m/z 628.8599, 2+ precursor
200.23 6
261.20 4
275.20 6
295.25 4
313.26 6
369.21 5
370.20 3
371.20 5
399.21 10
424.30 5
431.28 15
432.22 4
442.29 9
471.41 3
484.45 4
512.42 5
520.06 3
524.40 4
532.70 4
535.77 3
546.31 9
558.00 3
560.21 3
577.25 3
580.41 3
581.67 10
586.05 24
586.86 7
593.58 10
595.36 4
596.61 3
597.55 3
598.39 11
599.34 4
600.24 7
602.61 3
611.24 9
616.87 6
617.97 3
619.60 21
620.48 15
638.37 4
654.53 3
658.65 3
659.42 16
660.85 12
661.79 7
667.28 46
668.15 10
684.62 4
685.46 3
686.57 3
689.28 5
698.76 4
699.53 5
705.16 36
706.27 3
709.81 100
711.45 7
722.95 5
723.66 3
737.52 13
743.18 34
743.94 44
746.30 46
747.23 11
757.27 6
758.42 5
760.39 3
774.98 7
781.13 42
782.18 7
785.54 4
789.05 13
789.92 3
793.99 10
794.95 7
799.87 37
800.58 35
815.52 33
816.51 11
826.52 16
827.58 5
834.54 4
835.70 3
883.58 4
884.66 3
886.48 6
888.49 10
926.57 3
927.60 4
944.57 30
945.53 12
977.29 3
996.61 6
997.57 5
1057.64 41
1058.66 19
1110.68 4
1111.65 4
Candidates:
1) AKIEGVIDGINK (confidence 99%)
Chemical formula: C55H97N15O18
Matched intensity: 28%
Bond coverage: 10 of 11
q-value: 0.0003
Source protein: Obg-like ATPase 1 (CHLRE_02g104900v5, A8I495)
Organism: Chlamydomonas reinhardtii
What each peak is: 200.23 b2; 261.20 y2; 295.25 b3-H2O; 313.26 b3; 424.30 b4-H2O; 431.28 y4; 432.22 y4 iso1; 442.29 b4; 471.41 a5; 546.31 y5; 580.41 b6-H2O; 593.58 y11^2; 598.39 b6; 599.34 b6 iso1; 659.42 y6; 711.45 b7; 815.52 y8; 816.51 y8 iso1; 826.52 b8; 827.58 b8 iso1; 883.58 b9; 926.57 y9-H2O; 944.57 y9; 945.53 y9 iso1; 996.61 b10; 997.57 b10 iso1; 1057.64 y10; 1058.66 y10 iso1; 1110.68 b11

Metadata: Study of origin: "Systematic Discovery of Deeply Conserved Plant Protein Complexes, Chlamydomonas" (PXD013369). The sample comes from Chlamydomonas reinhardtii. Experimental condition: run type: fraction series; strain: UTEX 2337 (cell wall-less); material: whole cells; extract: nuclear extract (CelLytic PN kit); method: size exclusion fractionation (BioSep-SEC-s4000), Orbitrap Fusion; fraction: 34. Proteolytic enzyme: trypsin. Expect fragment mass errors of up to 0.5 m/z.